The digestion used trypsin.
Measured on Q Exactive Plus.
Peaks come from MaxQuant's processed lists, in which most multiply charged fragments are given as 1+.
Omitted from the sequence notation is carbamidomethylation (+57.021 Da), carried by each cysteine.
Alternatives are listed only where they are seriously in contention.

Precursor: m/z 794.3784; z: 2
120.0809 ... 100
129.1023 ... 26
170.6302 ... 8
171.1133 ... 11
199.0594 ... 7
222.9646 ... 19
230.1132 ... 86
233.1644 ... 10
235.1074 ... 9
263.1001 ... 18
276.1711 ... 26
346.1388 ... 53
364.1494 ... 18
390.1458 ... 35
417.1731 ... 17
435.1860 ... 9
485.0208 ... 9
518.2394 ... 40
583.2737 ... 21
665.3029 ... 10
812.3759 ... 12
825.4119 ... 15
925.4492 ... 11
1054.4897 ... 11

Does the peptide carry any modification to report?
No, there is none to report.

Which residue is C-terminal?
Asparagine (N)

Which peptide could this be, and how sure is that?
* FDTAVELFFKCPN - 0.99

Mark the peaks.
| m/z | ion |
|---|---|
| 120.0809 | immonium F |
| 171.1133 | int AV |
| 230.1132 | y2 |
| 235.1074 | a2 |
| 263.1001 | b2 |
| 276.1711 | int FK |
| 346.1388 | b3-18 |
| 364.1494 | b3 |
| 390.1458 | y3 |
| 417.1731 | b4-18 |
| 435.1860 | b4 |
| 518.2394 | y4 |
| 665.3029 | y5 |
| 812.3759 | y6 |
| 925.4492 | y7 |
| 1054.4897 | y8 |